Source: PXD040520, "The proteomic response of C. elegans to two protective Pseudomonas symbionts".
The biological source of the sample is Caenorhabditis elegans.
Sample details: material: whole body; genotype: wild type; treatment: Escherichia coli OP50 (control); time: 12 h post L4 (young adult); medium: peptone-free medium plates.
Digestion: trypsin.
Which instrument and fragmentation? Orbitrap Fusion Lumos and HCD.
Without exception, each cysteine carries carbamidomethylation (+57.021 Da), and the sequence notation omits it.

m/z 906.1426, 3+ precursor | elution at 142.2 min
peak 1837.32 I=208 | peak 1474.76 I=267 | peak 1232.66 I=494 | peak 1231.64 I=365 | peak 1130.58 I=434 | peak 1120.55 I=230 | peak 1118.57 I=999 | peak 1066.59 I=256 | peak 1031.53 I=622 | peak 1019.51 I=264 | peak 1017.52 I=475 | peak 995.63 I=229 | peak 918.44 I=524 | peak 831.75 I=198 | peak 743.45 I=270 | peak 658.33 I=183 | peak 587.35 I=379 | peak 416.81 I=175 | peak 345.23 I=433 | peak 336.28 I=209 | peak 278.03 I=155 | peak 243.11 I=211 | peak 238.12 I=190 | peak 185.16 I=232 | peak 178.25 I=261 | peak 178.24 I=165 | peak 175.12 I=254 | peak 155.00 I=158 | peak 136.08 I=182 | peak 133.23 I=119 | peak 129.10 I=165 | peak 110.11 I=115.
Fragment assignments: y10 (1118.57), b10 (1031.53), b9 (918.44), y9 (1017.52), b11 (1130.58), y3 (345.23), y5 (587.35), y11 (1231.64), y7 (743.45), b11-CH4SO (1066.59), y1 (175.12), internal-NQ (243.11)
What it could be:
- KQSGM(+15.99)IDAALVLNQLTCNGVLEGIR (highly likely, 90%)
PTMs: oxidation on M5 | Elemental formula: C114H198N34O38S2 | Monoisotopic mass: 2715.4048 Da | Precursor error: +0.4 ppm | Matched intensity: 55% | Cleavages seen: 10 of 24 | Residues the ladder does not order: K1-A9, L12-Q14, C17-N18, G19-V20, L21-E22, G23-I24